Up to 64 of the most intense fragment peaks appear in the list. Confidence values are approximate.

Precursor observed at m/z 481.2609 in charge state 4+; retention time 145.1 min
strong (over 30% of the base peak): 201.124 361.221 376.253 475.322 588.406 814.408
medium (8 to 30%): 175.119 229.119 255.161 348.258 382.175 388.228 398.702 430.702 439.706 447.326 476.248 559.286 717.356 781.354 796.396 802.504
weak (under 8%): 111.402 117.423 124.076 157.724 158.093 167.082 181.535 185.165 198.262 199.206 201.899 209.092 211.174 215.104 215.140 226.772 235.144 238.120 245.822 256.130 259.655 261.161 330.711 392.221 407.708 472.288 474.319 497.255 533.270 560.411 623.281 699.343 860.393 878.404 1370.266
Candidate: [+304.2071]-AVLVDLEPGTM[+15.9949]DSVR
How sure: very high
Other possibilities: none found
Calculated mass: 1921.0151 Da
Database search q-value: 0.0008
Ion assignments: 475.322 b2, 376.253 b1, 588.406 b3, 201.124 internal DL-CO, 814.408 y8-CH4SO, 361.221 y3, 717.356 y7-CH4SO, 476.248 y4, 175.119 y1, 802.504 b5, 348.258 a1, 439.706 y8++, 559.286 y5-CH4SO, 430.702 y8-H2O++, 229.119 internal DL, 447.326 a2, 781.354 y7, 382.175 y7-H2O++, 215.104 internal VD, 878.404 y8, 407.708 y8-CH4SO++, 623.281 y5, 238.120 internal PGT-H2O, 860.393 y8-H2O, 256.130 internal PGT, 560.411 a3, 158.093 y1-NH3

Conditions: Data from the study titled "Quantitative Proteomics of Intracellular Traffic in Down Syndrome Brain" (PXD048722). Organism: Mus musculus. The protein sample was treated with trypsin for digestion. Tandem mass spectra were obtained on Orbitrap Fusion.